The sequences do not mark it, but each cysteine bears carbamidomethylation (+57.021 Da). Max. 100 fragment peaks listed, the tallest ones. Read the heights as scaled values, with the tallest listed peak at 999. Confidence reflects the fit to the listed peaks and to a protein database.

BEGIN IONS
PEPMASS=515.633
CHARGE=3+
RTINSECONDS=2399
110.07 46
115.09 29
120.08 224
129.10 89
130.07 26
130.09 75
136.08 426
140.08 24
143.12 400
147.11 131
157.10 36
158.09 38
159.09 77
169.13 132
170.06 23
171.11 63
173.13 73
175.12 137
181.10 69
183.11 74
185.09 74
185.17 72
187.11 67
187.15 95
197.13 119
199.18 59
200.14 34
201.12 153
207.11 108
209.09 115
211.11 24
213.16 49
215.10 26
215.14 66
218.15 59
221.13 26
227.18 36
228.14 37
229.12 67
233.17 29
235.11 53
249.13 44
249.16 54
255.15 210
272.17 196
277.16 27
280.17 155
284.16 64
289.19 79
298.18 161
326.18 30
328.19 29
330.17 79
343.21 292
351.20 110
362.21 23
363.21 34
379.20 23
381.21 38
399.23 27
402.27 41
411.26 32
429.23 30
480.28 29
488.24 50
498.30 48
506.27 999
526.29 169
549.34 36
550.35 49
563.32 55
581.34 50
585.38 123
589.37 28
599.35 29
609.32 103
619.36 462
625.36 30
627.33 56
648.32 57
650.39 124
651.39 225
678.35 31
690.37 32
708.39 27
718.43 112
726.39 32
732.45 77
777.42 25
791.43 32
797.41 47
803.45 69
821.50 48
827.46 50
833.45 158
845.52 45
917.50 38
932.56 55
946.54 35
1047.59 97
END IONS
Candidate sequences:
- LSTPVTLDVLYAPR (near certain, 99%)
Molecular formula: C71H117N17O21; Calculated mass: 1543.8610 Da; Backbone bonds with an ion: 11 of 13; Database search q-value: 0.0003; Protein: Sialoadhesin (SIGLEC1, F7CN95); Protein positions: 1156-1169; Order not fixed by the main ion series: L1-S2, T3-P4
Fragment assignments: {"Y immonium": 136.08, "y1-NH3": 158.09, "internal-PV-CO": 169.13, "a2": 173.13, "y1": 175.12, "b2-H2O": 183.11, "internal-VL-CO": 185.17, "internal-DV-CO": 187.11, "internal-TL-CO": 187.15, "internal-PV": 197.13, "b2": 201.12, "internal-YA-CO": 207.11, "internal-VL": 213.16, "internal-DV": 215.10, "internal-TL": 215.14, "internal-LD": 229.12, "internal-YA": 235.11, "internal-LY-CO": 249.16, "y2-NH3": 255.15, "y2": 272.17, "internal-LY": 277.16, "internal-TPV-H2O": 280.17, "b3-H2O": 284.16, "internal-TPV": 298.18, "y3-NH3": 326.18, "internal-LDV": 328.19, "internal-TLD": 330.17, "y3": 343.21, "y6-NH3^2+": 351.20, "b4-H2O": 381.21, "b4": 399.23, "internal-PVTL": 411.26, "internal-VTLD": 429.23, "b5-H2O": 480.28, "b5": 498.30, "y4": 506.27, "internal-PVTLD": 526.29, "b6-H2O": 581.34, "b6": 599.35, "y5": 619.36, "internal-PVTLDV": 625.36, "y6": 718.43, "b8": 827.46, "y7": 833.45, "y8": 946.54, "y9": 1047.59}

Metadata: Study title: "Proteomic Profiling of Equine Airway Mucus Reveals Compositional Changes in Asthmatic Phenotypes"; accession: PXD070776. Material from Equus caballus was analysed. Experimental condition: material: airway mucus from bronchoalveolar lavage fluid; extract: Alcian Blue precipitated mucus pellet, FASP tryptic digest. The digesting enzyme was trypsin. The instrument was Q Exactive HF, and the fragmentation method was HCD.